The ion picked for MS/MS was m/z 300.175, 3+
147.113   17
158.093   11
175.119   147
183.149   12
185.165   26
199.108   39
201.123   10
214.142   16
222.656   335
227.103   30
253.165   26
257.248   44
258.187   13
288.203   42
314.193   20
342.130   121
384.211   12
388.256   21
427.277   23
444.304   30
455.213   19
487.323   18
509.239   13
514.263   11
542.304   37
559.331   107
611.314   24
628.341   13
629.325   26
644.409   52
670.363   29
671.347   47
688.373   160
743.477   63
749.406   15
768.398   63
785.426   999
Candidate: LPEDIRR (confidence 99%)
Elemental formula: C38H67N13O12
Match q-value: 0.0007
Protein: Cytoskeleton-associated protein 4 (Ckap4, Q8BMK4)
Species: Mus musculus
Precursor neutral mass: 897.503 Da
Identified fragments: [(175.119, "y1"), (444.304, "y3"), (222.656, "y3 2+"), (559.331, "y4"), (688.373, "y5"), (785.426, "y6"), (455.213, "b4"), (158.093, "y1-NH3"), (314.193, "y2-NH3"), (427.277, "y3-NH3"), (214.142, "y3-NH3 2+"), (542.304, "y4-NH3"), (670.363, "y5-H2O"), (671.347, "y5-NH3"), (768.398, "y6-NH3"), (384.211, "y6-H2O 2+"), (183.149, "a2"), (199.108, "int(PE-CO)"), (227.103, "int(PE)"), (342.130, "int(PED)"), (514.263, "int(EDIR)"), (611.314, "int(PEDIR)")]

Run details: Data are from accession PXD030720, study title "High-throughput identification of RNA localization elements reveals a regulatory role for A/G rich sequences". The material is from Mus musculus. Enzyme: trypsin. The instrument was Q Exactive HF. Note that fragments of known charge are reported as if singly charged.